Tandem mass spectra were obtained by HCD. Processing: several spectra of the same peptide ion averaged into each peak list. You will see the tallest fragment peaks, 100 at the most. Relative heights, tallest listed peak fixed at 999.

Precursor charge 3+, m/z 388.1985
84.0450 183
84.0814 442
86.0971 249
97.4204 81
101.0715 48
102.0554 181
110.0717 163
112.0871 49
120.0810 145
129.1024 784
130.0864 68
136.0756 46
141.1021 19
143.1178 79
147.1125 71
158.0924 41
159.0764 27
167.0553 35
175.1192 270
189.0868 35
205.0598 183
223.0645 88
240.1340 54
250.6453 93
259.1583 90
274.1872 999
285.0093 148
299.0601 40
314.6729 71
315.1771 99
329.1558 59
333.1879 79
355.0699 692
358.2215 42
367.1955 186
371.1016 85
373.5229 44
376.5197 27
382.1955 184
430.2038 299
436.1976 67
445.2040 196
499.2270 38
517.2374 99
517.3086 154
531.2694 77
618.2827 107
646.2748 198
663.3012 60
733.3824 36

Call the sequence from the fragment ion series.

The 3+ precursor at m/z 388.1985 corresponds to a neutral mass of 1161.574 Da.

y series (read from the C-terminus; start 19.018, water plus a proton):
y1 175.1192: +156.1014 = R
y2 274.1872: +99.0680 = V
y4 517.3086: +243.1214 = a gap, perhaps D + K, or R + S
y6 733.3824: +216.0738 = a gap, perhaps C + L/I, or D + T, or E + S
Gap from the last y ion to MH+: 429.20 = an open gap

With a proton (1.007) as the starting point, the b ladder from the N-terminus reads:
b2 159.0764: +158.0691 = a gap, perhaps A + S, or G + T
b3 315.1771: +156.1007 = R
b4 430.2038: +115.0267 = perhaps D
b5 517.2374: +87.0336 = S
b6 646.2748: +129.0374 = E

So far the sequence reads {158.0691}R{115.0267}SE{243.1214}VR, with masses in place of the unread parts.

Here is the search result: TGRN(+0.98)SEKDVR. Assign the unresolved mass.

Gap 158.0691 -> TG (158.069)
Gap 115.0267 -> N(+0.98) (115.027)
Gap 243.1214 -> KD (243.122)
Its calculated mass is 1161.574 Da, and the precursor gives 1161.574.

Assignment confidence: almost certain, 99%
Ions assigned:
ion	m/z
y2	274.19
imm(K-NH3)	84.08
b4	430.20
y1	175.12
b6	646.27
b8²⁺	445.20
y6²⁺	367.20
precursor-H2O³⁺	382.20
imm(E-H2O)	84.05
imm(E)	102.06
y4	517.31
a6	618.28
b5	517.24
b3	315.18
y4-NH3²⁺	250.65
y4²⁺	259.16
y9²⁺	531.27
y5-H2O²⁺	314.67
b8-H2O²⁺	436.20
int(GRN(+0.98))	329.16
imm(R-NH3)	112.09
b3²⁺	158.09
b5-H2O	499.23
y6	733.38
b2	159.08